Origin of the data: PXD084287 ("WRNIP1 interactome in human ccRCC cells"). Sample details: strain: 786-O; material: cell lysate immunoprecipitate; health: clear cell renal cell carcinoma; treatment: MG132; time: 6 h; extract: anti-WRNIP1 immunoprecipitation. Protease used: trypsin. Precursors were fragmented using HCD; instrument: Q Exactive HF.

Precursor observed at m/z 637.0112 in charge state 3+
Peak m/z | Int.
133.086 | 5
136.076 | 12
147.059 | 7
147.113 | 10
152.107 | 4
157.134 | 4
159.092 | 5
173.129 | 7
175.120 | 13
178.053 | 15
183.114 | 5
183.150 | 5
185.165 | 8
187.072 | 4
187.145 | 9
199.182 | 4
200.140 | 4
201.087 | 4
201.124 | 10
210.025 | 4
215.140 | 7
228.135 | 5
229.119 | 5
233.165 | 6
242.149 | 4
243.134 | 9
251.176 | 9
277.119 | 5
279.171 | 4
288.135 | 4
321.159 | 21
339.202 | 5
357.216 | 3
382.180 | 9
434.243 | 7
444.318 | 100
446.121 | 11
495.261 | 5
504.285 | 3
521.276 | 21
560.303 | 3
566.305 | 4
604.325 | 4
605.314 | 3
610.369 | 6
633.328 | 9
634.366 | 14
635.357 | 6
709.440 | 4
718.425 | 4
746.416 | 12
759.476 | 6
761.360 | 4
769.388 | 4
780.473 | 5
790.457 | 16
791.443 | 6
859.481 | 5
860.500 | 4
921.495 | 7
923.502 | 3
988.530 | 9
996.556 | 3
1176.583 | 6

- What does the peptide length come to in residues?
  Residue count: 16.

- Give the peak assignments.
  y1 +K: 147.11
y2 +C(pam): 321.16
y3 +L: 434.24
y4 +S: 521.28
y5 +L: 634.37
y7 +GV: 790.46
y8 +M: 921.50
b3 +KEV: 357.22
b4 +F: 504.29
b5 +E: 633.33
b6 +L: 746.42
b7 +L: 859.48
b8 +E: 988.53
b10 +MG: 1176.58
b3-H2O: 339.20

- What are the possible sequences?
  KEVFELLEMGVLSLC(pam)K (0.90)

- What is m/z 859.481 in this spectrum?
  m/z 859.481 is identified as b7, representing the first 7 residues (KEVFELL), charge 1+.

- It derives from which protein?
  Protein CMSS1 (CMSS1, Q9BQ75), residues 255 to 270.

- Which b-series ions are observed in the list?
  b3, b4, b5, b6, b7, b8 and b10.

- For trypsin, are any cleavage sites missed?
  1 skipped, after K1.